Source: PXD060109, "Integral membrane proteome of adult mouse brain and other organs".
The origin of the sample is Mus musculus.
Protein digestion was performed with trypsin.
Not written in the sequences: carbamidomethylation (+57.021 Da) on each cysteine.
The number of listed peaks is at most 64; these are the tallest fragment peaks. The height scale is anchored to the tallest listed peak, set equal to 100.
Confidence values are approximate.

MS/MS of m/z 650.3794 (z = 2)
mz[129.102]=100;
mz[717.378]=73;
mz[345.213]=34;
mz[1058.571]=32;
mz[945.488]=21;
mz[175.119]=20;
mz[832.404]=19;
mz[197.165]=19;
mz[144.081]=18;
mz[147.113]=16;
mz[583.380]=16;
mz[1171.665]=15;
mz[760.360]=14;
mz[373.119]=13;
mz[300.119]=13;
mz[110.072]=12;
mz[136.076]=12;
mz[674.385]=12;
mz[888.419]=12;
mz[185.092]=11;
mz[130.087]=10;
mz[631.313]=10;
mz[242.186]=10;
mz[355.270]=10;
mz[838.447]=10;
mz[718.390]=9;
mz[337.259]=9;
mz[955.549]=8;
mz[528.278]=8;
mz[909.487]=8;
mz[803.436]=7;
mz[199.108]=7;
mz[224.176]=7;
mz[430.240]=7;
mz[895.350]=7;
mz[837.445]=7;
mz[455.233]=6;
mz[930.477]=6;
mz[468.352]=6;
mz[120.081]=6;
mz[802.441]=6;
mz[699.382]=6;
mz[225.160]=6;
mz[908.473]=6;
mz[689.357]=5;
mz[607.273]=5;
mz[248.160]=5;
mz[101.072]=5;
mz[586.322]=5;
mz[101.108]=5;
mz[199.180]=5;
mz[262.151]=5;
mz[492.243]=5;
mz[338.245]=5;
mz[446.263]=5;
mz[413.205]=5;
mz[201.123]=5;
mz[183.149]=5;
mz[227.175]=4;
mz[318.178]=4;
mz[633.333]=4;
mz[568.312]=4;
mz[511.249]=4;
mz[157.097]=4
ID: KLLLDPSSTPTK (confident, 99%)
Mods: none
Chemical formula: C58H102N14O19
Calculated mass: 1298.7446 Da
Intensity explained: 61%
Cleavages seen: 9 of 11
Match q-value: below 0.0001
Source protein: Ragulator complex protein LAMTOR1 (Lamtor1, Q9CQ22)
Location: 20-31
Neutral mass: 1298.744 Da
Order taken from the database: P6-S8
Annotation:
m/z 101.11: a1
m/z 129.10: y1-H2O
m/z 130.09: y1-NH3
m/z 147.11: y1
m/z 157.10: int(PS-CO)
m/z 185.09: int(PS)
m/z 199.11: int(TP)
m/z 199.18: int(LL-CO)
m/z 224.18: b2-H2O
m/z 225.16: b2-NH3
m/z 227.18: int(LL)
m/z 242.19: b2
m/z 248.16: y2
m/z 300.12: int(DPS)
m/z 337.26: b3-H2O
m/z 338.25: b3-NH3
m/z 345.21: y3
m/z 355.27: b3
m/z 413.21: int(LDPS)
m/z 446.26: y4
m/z 468.35: b4
m/z 583.38: b5
m/z 717.38: y7
m/z 832.40: y8
m/z 945.49: y9
m/z 955.55: b9
m/z 1058.57: y10
m/z 1171.67: y11